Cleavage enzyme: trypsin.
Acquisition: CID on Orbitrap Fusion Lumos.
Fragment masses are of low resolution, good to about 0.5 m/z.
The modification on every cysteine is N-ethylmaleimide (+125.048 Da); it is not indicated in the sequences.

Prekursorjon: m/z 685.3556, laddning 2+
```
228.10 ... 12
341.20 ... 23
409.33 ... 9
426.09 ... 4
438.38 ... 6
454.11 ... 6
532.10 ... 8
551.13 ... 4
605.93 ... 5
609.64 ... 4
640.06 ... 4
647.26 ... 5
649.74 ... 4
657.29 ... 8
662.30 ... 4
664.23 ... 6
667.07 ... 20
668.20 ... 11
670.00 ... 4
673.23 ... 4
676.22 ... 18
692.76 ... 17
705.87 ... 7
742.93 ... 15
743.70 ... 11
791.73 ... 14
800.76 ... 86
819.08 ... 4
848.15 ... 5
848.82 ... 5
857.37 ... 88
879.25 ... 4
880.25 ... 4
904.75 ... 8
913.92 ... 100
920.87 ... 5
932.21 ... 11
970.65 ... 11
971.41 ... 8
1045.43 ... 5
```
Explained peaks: 819.08: y6 | 932.21: y7 +I | 1045.43: y8 +I | 551.13: b5 | 664.23: b6 +L | 647.26: b6-NH3 | 676.22: precursor-H2O^2+
Top candidate: NPLIILESCDK (0.90)
Modified residues: only the fixed ones | Theoretical neutral mass: 1368.6959 Da | Explained intensity: 9% | Cleavages seen: 4 of 10 | Order not shown by the fragments: N1-L3, E7-K11